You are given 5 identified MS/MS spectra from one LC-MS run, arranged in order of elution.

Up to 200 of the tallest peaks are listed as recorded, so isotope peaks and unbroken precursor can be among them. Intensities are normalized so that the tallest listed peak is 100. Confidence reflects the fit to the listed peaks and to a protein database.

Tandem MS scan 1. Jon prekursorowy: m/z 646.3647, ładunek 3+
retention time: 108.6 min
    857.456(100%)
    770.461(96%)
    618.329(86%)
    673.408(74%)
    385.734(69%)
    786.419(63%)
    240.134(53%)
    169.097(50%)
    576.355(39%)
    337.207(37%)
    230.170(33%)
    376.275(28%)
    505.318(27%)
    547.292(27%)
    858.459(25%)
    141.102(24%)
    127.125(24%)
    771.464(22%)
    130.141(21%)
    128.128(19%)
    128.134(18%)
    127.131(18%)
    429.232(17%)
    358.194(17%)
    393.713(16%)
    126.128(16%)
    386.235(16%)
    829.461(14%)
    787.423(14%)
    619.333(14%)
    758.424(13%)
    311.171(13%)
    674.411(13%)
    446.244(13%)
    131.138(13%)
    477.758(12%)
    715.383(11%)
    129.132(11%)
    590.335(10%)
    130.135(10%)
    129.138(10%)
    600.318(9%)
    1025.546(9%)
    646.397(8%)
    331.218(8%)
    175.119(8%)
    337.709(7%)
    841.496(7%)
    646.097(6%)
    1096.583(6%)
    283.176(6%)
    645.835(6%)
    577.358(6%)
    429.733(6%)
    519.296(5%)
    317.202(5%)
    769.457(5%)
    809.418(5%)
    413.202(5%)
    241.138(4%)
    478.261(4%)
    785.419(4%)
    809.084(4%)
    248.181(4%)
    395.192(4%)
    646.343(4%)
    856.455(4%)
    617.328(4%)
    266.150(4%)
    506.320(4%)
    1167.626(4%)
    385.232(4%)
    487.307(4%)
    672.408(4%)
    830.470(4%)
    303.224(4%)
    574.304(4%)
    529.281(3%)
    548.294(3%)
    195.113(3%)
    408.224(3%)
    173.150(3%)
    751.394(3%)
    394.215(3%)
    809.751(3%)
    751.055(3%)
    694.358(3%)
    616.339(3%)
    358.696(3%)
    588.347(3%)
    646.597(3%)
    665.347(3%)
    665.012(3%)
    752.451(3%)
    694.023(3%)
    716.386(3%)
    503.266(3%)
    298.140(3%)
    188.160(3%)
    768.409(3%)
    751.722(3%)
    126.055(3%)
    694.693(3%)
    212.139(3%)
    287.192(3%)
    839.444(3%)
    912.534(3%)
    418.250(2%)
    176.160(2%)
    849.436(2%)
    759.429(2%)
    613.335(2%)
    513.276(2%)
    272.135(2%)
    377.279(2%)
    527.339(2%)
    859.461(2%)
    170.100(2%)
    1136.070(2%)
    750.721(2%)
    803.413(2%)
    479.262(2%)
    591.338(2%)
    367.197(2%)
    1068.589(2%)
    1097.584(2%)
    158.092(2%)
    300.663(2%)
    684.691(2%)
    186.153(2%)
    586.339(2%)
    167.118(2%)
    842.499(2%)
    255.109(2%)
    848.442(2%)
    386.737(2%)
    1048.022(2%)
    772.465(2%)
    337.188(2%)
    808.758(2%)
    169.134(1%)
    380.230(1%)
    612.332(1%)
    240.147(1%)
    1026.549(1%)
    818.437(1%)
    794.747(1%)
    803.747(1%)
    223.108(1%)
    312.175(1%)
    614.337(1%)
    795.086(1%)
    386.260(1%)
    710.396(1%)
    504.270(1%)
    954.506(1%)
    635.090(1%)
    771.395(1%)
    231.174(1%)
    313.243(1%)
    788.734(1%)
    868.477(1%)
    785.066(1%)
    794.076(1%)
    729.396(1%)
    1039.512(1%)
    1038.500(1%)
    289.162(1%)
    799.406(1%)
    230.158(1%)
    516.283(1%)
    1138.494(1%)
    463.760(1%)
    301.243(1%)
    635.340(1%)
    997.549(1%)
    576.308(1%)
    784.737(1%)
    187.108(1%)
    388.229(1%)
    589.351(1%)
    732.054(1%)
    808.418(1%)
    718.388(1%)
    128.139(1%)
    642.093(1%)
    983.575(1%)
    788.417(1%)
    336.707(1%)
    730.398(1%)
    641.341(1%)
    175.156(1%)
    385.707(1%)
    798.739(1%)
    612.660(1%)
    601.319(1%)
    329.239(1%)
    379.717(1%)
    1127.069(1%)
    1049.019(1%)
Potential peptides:
1. [TMT6plex]-SETAPAAPAAAPPAEK[TMT6plex], confident
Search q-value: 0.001 | From protein: Histone H1.2 (H1-2, P16403) | Precursor neutral mass: 1936.072 Da
Fragment matches: 126.128 is reporter ion | 127.125 is reporter ion | 127.131 is reporter ion | 128.128 is reporter ion | 128.134 is reporter ion | 128.139 is reporter ion | 129.132 is reporter ion | 129.138 is reporter ion | 130.135 is reporter ion | 130.141 is reporter ion | 131.138 is reporter ion | 141.102 is internal AP-CO | 167.118 is internal PP-CO | 169.097 is internal AP | 170.100 is internal AP M+1 | 195.113 is internal PP | 230.170 is tag ion | 231.174 is tag ion M+1 | 240.134 is internal APA | 241.138 is internal APA M+1 | 266.150 is internal APP | 298.140 is internal PAE | 311.171 is internal APAA | 312.175 is internal APAA M+1 | 317.202 is b1+ | 337.188 is internal PAAP | 337.207 is y4++ | 337.709 is y4++ M+1 | 376.275 is y1+ | 377.279 is y1+ M+1 | 385.734 is y5++ | 386.235 is y5++ M+1 | 386.737 is y5++ M+2 | 395.192 is internal PPAE | 408.224 is internal PAAPA | 418.250 is a2+ | 446.244 is b2+ | 479.262 is internal PAAPAA | 487.307 is y2-H2O+ | 505.318 is y2+ | 506.320 is y2+ M+1 | 519.296 is a3+ | 529.281 is b3-H2O+ | 547.292 is b3+ | 548.294 is b3+ M+1 | 576.355 is y3+ | 577.358 is y3+ M+1 | 590.335 is a4+ | 591.338 is a4+ M+1 | 600.318 is b4-H2O+ | 601.319 is b4-H2O+ M+1 | 618.329 is b4+ | 619.333 is b4+ M+1 | 673.408 is y4+ | 674.411 is y4+ M+1 | 715.383 is b5+ | 716.386 is b5+ M+1 | 752.451 is y5-H2O+ | 758.424 is a6+ | 759.429 is a6+ M+1 | 768.409 is b6-H2O+ | 770.461 is y5+ | 771.464 is y5+ M+1 | 772.465 is y5+ M+2 | 786.419 is b6+ | 787.423 is b6+ M+1 | 829.461 is a7+ | 830.470 is a7+ M+1 | 839.444 is b7-H2O+ | 841.496 is y6+ | 842.499 is y6+ M+1 | 857.456 is b7+ | 858.459 is b7+ M+1 | 859.461 is b7+ M+2 | 912.534 is y7+ | 954.506 is b8+ | 983.575 is y8+ | 997.549 is a9+ | 1025.546 is b9+ | 1026.549 is b9+ M+1 | 1068.589 is a10+ | 1096.583 is b10+ | 1097.584 is b10+ M+1 | 1167.626 is b11+

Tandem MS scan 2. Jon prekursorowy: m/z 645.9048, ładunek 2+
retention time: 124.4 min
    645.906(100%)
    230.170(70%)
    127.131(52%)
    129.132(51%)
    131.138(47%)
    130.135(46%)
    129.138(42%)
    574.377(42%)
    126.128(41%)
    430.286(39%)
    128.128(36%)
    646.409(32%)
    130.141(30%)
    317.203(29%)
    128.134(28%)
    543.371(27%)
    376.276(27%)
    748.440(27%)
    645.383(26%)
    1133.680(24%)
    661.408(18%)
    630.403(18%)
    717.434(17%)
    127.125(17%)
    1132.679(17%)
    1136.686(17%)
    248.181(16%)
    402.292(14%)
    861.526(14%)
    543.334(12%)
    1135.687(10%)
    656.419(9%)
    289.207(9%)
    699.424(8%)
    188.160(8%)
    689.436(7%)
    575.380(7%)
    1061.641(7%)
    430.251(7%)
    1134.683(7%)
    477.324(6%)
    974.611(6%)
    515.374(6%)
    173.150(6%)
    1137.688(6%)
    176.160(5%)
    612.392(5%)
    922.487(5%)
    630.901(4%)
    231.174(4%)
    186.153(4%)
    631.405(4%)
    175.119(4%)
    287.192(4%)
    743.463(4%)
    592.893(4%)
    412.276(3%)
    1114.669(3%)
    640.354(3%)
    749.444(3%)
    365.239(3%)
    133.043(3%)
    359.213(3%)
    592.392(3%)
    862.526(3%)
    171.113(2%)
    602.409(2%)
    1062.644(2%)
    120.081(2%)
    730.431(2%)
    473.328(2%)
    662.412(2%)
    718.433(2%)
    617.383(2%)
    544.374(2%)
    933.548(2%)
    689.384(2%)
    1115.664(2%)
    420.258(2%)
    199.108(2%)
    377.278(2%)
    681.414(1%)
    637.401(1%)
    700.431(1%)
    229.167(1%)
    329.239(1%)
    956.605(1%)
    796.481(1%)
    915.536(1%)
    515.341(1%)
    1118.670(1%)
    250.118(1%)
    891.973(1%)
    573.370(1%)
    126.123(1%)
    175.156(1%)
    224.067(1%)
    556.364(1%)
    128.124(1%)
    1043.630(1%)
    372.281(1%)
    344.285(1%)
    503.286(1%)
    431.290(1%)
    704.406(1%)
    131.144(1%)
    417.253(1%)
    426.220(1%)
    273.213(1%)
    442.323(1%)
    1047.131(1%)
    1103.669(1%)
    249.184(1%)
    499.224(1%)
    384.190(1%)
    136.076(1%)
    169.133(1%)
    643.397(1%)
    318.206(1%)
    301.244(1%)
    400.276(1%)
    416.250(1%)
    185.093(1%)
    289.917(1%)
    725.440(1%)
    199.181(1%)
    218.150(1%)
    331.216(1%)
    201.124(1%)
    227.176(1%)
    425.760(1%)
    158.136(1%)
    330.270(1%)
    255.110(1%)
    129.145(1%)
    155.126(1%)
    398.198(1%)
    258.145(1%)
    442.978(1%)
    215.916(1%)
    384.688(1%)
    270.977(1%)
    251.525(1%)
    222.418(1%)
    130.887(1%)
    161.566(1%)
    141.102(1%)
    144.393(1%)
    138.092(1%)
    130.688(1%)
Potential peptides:
1. [TMT6plex]-SLLSSPTK[TMT6plex], confident
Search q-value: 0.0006 | From protein: A-kinase anchor protein 1, mitochondrial (AKAP1, Q92667) | Precursor neutral mass: 1289.795 Da
Fragment matches: 126.123 is reporter ion | 126.128 is reporter ion | 127.125 is reporter ion | 127.131 is reporter ion | 128.124 is reporter ion | 128.128 is reporter ion | 128.134 is reporter ion | 129.132 is reporter ion | 129.138 is reporter ion | 129.145 is reporter ion | 130.135 is reporter ion | 130.141 is reporter ion | 131.138 is reporter ion | 131.144 is reporter ion | 171.113 is internal PT-CO | 185.093 is internal SP | 199.108 is internal PT | 199.181 is internal LL-CO | 201.124 is internal LS | 227.176 is internal LL | 230.170 is tag ion | 231.174 is tag ion M+1 | 289.207 is a1+ | 317.203 is b1+ | 318.206 is b1+ M+1 | 376.276 is y1+ | 377.278 is y1+ M+1 | 402.292 is a2+ | 412.276 is b2-H2O+ | 430.286 is b2+ | 431.290 is b2+ M+1 | 477.324 is y2+ | 515.374 is a3+ | 543.371 is b3+ | 544.374 is b3+ M+1 | 556.364 is y3-H2O+ | 574.377 is y3+ | 575.380 is y3+ M+1 | 602.409 is a4+ | 612.392 is b4-H2O+ | 630.403 is b4+ | 631.405 is b4+ M+1 | 643.397 is y4-H2O+ | 645.906 is p++ | 646.409 is p++ M+1 | 661.408 is y4+ | 662.412 is y4+ M+1 | 689.436 is a5+ | 699.424 is b5-H2O+ | 700.431 is b5-H2O+ M+1 | 717.434 is b5+ | 718.433 is b5+ M+1 | 730.431 is y5-H2O+ | 748.440 is y5+ | 749.444 is y5+ M+1 | 796.481 is b6-H2O+ | 861.526 is y6+ | 862.526 is y6+ M+1 | 915.536 is b7+ | 956.605 is y7-H2O+ | 974.611 is y7+

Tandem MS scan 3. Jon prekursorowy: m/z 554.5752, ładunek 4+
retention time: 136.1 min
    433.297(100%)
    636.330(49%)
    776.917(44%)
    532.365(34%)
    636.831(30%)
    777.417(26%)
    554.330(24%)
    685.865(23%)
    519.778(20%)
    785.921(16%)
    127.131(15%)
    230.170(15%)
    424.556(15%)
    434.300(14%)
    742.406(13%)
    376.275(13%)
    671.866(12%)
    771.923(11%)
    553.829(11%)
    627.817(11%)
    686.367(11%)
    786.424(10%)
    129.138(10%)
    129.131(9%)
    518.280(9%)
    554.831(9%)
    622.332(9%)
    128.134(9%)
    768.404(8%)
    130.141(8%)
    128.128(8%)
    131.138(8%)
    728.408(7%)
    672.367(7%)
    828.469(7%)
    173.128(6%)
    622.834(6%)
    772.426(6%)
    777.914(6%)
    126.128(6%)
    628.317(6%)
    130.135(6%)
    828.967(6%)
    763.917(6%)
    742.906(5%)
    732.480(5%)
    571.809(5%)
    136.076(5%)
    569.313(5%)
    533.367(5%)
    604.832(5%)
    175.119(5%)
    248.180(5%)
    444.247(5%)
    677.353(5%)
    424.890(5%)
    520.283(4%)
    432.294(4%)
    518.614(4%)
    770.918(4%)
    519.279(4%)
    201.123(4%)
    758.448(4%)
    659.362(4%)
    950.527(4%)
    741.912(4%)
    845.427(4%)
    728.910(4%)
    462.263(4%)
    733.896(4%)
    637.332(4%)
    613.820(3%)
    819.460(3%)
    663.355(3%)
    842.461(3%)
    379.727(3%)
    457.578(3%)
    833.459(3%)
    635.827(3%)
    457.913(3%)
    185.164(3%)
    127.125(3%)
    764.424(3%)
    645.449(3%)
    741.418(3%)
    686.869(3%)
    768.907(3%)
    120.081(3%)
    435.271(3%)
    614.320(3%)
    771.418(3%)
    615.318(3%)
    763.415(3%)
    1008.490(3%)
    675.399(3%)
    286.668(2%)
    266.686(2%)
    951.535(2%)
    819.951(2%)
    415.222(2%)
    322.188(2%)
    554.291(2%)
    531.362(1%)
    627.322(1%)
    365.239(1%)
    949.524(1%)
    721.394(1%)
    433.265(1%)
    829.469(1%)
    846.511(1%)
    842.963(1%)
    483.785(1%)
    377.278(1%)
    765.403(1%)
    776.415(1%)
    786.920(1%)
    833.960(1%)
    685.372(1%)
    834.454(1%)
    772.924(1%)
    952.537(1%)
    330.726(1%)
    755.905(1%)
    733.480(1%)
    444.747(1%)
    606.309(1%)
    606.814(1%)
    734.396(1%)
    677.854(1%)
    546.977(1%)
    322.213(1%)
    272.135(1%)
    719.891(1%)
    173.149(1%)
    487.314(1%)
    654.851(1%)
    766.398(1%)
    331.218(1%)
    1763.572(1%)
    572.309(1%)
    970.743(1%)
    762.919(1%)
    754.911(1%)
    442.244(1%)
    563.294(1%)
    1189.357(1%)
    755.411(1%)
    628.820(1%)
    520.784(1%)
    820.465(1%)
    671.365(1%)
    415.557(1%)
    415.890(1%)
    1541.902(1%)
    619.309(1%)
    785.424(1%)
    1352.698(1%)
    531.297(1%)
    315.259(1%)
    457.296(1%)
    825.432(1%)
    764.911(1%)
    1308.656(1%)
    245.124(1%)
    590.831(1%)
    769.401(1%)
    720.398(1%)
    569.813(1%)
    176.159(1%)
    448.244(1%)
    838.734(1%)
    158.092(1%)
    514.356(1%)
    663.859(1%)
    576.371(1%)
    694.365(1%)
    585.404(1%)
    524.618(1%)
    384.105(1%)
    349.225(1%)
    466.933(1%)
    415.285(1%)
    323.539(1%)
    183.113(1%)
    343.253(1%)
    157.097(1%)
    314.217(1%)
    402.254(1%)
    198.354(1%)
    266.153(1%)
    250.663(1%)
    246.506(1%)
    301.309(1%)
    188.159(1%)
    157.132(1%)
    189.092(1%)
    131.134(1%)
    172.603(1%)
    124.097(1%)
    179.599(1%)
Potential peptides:
1. [TMT6plex]-TRRDEPTGEVLSLVGK[TMT6plex], confident
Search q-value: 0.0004 | From protein: U5 small nuclear ribonucleoprotein 200 kDa helicase (SNRNP200, O75643) | Precursor neutral mass: 2214.272 Da
Fragment matches: 126.128 is reporter ion | 127.125 is reporter ion | 127.131 is reporter ion | 128.128 is reporter ion | 128.134 is reporter ion | 129.131 is reporter ion | 129.138 is reporter ion | 130.135 is reporter ion | 130.141 is reporter ion | 131.134 is reporter ion | 131.138 is reporter ion | 157.097 is internal VG | 173.128 is internal LS-CO | 183.113 is internal LS-H2O | 201.123 is internal LS | 230.170 is tag ion | 266.686 is y3++ | 272.135 is internal RD | 322.213 is b3++ | 331.218 is b1+ | 376.275 is y1+ | 377.278 is y1+ M+1 | 379.727 is b4++ | 415.285 is y2-H2O+ | 424.556 is b9+++ | 424.890 is b9+++ M+1 | 433.297 is y2+ | 434.300 is y2+ M+1 | 444.247 is b5++ | 444.747 is b5++ M+1 | 457.578 is b10+++ | 457.913 is b10+++ M+1 | 487.314 is b2+ | 514.356 is y3-H2O+ | 532.365 is y3+ | 533.367 is y3+ M+1 | 563.294 is b8-NH3++ | 571.809 is b8++ | 572.309 is b8++ M+1 | 627.322 is b9-H2O++ | 627.817 is b9-NH3++ | 628.317 is b9-NH3++ M+1 | 628.820 is b9-NH3++ M+2 | 636.330 is b9++ | 636.831 is b9++ M+1 | 637.332 is b9++ M+2 | 645.449 is y4+ | 677.353 is b10-NH3++ | 677.854 is b10-NH3++ M+1 | 685.865 is b10++ | 686.367 is b10++ M+1 | 686.869 is b10++ M+2 | 732.480 is y5+ | 733.480 is y5+ M+1 | 733.896 is b11-NH3++ | 734.396 is b11-NH3++ M+1 | 741.418 is b4-NH3+ | 742.406 is b11++ | 742.906 is b11++ M+1 | 758.448 is b4+ | 776.917 is b12-H2O++ | 777.417 is b12-H2O++ M+1 | 777.914 is b12-H2O++ M+2 | 785.921 is b12++ | 786.424 is b12++ M+1 | 786.920 is b12++ M+2 | 833.459 is b13-H2O++ | 833.960 is b13-H2O++ M+1 | 834.454 is b13-H2O++ M+2 | 842.461 is b13++ | 842.963 is b13++ M+1 | 1352.698 is b10-H2O+

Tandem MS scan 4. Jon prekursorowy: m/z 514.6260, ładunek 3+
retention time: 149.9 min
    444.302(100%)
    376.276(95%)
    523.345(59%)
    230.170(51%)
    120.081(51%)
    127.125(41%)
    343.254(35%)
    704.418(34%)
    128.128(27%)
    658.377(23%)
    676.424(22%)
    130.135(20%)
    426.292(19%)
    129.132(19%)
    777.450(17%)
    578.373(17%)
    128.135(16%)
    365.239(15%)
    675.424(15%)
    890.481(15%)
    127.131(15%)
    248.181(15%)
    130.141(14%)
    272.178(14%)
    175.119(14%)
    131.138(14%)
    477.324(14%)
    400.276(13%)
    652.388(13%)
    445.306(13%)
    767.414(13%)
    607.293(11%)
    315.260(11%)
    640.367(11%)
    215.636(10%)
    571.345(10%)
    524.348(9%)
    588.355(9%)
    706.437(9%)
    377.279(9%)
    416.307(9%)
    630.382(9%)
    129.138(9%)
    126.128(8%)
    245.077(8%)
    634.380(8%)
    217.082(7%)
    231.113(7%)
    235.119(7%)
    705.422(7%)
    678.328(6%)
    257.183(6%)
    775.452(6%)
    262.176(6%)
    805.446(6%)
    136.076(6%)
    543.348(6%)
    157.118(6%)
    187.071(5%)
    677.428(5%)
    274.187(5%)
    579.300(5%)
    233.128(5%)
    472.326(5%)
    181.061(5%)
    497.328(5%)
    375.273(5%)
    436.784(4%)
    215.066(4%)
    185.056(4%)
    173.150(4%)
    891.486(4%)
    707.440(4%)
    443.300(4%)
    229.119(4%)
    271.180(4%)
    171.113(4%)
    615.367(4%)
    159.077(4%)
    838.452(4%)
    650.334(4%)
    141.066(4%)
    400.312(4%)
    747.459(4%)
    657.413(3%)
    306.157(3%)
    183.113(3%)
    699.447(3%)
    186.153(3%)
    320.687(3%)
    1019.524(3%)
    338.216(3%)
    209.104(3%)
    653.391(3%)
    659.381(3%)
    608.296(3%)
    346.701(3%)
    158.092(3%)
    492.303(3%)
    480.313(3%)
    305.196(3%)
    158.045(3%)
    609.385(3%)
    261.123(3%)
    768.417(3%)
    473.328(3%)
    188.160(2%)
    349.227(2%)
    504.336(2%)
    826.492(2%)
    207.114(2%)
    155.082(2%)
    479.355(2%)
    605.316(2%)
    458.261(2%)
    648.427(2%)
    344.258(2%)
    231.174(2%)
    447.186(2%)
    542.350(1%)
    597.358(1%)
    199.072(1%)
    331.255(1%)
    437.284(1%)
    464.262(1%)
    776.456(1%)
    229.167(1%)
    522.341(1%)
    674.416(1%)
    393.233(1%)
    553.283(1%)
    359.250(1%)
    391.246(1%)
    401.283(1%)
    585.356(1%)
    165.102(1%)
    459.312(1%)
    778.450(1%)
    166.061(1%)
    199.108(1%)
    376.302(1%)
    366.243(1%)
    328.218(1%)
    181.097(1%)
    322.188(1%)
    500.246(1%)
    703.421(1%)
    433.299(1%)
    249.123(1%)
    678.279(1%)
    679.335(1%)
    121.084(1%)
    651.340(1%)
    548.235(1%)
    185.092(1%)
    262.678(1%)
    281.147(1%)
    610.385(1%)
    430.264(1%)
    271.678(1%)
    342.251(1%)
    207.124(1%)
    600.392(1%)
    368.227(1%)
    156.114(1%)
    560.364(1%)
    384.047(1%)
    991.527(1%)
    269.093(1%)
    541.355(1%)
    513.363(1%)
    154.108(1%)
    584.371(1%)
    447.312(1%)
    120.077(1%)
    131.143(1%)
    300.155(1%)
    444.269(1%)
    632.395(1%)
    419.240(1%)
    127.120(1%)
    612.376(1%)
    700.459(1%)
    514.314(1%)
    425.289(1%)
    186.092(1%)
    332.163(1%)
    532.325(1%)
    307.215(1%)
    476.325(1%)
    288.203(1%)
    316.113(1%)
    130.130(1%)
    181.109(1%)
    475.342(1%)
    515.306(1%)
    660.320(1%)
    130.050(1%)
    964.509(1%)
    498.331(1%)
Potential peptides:
1. [TMT6plex]-LTPYADEFK[TMT6plex], confident
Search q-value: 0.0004 | From protein: Apolipoprotein A-IV (APOA4, P06727) | Precursor neutral mass: 1540.856 Da
Fragment matches: 120.081 is immonium F | 121.084 is immonium F M+1 | 126.128 is reporter ion | 127.120 is reporter ion | 127.125 is reporter ion | 127.131 is reporter ion | 128.128 is reporter ion | 128.135 is reporter ion | 129.132 is reporter ion | 129.138 is reporter ion | 130.130 is reporter ion | 130.135 is reporter ion | 130.141 is reporter ion | 131.138 is reporter ion | 131.143 is reporter ion | 136.076 is immonium Y | 159.077 is internal AD-CO | 171.113 is internal TP-CO | 181.097 is internal TP-H2O | 187.071 is internal AD | 199.108 is internal TP | 217.082 is internal DE-CO | 230.170 is tag ion | 231.174 is tag ion M+1 | 233.128 is internal PY-CO | 245.077 is internal DE | 261.123 is internal PY | 262.176 is y2++ | 262.678 is y2++ M+1 | 315.260 is a1+ | 316.113 is internal ADE | 332.163 is internal PYA | 343.254 is b1+ | 344.258 is b1+ M+1 | 359.250 is y1-NH3+ | 376.276 is y1+ | 377.279 is y1+ M+1 | 416.307 is a2+ | 426.292 is b2-H2O+ | 444.302 is b2+ | 445.306 is b2+ M+1 | 447.186 is internal PYAD | 523.345 is y2+ | 524.348 is y2+ M+1 | 541.355 is b3+ | 634.380 is y3-H2O+ | 652.388 is y3+ | 653.391 is y3+ M+1 | 676.424 is a4+ | 677.428 is a4+ M+1 | 704.418 is b4+ | 705.422 is b4+ M+1 | 747.459 is a5+ | 767.414 is y4+ | 768.417 is y4+ M+1 | 775.452 is b5+ | 776.456 is b5+ M+1 | 838.452 is y5+ | 890.481 is b6+ | 891.486 is b6+ M+1 | 991.527 is a7+ | 1019.524 is b7+

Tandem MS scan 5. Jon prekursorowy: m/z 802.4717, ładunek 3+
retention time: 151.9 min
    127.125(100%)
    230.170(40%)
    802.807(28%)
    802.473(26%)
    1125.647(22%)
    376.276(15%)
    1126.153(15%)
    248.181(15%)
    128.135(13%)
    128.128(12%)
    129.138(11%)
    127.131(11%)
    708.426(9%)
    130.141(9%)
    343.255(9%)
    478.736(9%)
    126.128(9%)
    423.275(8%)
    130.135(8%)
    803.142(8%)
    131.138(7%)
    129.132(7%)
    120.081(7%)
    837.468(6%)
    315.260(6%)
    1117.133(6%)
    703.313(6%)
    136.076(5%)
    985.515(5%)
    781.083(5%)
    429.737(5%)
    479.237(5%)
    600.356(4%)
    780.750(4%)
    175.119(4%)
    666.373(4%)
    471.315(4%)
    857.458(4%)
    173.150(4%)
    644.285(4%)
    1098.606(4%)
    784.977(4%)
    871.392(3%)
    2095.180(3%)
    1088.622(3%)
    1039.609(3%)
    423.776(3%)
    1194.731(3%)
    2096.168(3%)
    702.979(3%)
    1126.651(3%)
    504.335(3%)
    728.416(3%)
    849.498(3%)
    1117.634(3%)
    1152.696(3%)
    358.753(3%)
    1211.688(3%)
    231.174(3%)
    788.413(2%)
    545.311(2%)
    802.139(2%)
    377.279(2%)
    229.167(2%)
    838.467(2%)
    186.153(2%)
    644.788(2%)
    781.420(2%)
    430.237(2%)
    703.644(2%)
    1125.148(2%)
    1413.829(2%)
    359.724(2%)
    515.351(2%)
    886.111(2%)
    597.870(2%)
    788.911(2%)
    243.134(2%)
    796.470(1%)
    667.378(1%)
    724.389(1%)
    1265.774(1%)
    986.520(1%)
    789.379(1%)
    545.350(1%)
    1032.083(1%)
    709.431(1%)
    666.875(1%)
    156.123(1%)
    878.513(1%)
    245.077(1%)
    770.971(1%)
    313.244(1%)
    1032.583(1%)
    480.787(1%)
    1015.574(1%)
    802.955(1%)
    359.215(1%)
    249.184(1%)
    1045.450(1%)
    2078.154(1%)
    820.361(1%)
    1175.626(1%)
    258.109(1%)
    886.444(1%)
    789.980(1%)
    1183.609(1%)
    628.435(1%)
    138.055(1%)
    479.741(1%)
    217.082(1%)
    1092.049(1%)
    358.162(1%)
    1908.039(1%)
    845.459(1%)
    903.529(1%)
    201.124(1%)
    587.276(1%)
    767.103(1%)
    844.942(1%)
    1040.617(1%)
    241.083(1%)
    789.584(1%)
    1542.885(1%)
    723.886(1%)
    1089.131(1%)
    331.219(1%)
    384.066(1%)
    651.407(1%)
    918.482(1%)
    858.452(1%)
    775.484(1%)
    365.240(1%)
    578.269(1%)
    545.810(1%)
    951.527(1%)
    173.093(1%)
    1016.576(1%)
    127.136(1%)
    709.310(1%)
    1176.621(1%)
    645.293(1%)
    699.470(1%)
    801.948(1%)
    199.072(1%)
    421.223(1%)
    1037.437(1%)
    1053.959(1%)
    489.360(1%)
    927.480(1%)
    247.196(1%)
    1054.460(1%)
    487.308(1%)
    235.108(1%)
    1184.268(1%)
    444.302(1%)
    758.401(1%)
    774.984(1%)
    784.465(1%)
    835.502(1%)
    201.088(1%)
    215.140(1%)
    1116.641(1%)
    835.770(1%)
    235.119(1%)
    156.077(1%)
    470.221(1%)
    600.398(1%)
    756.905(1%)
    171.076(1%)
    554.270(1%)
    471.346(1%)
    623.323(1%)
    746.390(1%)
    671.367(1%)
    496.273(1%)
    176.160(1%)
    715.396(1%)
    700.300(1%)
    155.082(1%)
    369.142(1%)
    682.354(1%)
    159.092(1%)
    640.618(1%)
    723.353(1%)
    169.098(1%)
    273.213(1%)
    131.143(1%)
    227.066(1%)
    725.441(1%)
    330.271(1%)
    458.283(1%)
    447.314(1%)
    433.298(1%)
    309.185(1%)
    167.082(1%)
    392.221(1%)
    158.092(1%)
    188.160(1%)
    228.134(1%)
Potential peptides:
1. [TMT6plex]-LQEQEQLLK[TMT6plex]EGFQK[TMT6plex], confident
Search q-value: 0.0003 | From protein: Guanylate-binding protein 1 (GBP1, P32455) | Precursor neutral mass: 2404.393 Da
Fragment matches: 120.081 is immonium F | 126.128 is reporter ion | 127.125 is reporter ion | 127.131 is reporter ion | 127.136 is reporter ion | 128.128 is reporter ion | 128.135 is reporter ion | 129.132 is reporter ion | 129.138 is reporter ion | 130.135 is reporter ion | 130.141 is reporter ion | 131.138 is reporter ion | 131.143 is reporter ion | 230.170 is tag ion | 231.174 is tag ion M+1 | 315.260 is a1+ | 343.255 is b1+ | 376.276 is y1+ | 377.279 is y1+ M+1 | 471.315 is b2+ | 487.308 is y2-NH3+ | 504.335 is y2+ | 597.870 is y6++ | 600.356 is b3+ | 651.407 is y3+ | 708.426 is y4+ | 709.431 is y4+ M+1 | 728.416 is b4+ | 774.984 is y9++ | 775.484 is y9++ M+1 | 784.977 is b9++ | 796.470 is p-H2O+++ | 802.473 is p+++ | 802.807 is p+++ M+1 | 803.142 is p+++ M+2 | 837.468 is y5+ | 838.467 is y5+ M+1 | 849.498 is b10++ | 857.458 is b5+ | 903.529 is y11++ | 985.515 is b6+ | 986.520 is b6+ M+1 | 1015.574 is b13++ | 1032.083 is y13++ | 1032.583 is y13++ M+1 | 1098.606 is b7+ | 1194.731 is y6+ | 1211.688 is b8+

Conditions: The sample was obtained from Homo sapiens. Sample conditions: material: lung tissue; clinical group: never-smoker lung adenocarcinoma without EGFR or ALK alteration; extract: tryptic peptides, high-pH reversed-phase fraction, global proteome; fraction: 22. Enzyme: trypsin. Fragmentation: HCD; instrument: Q Exactive.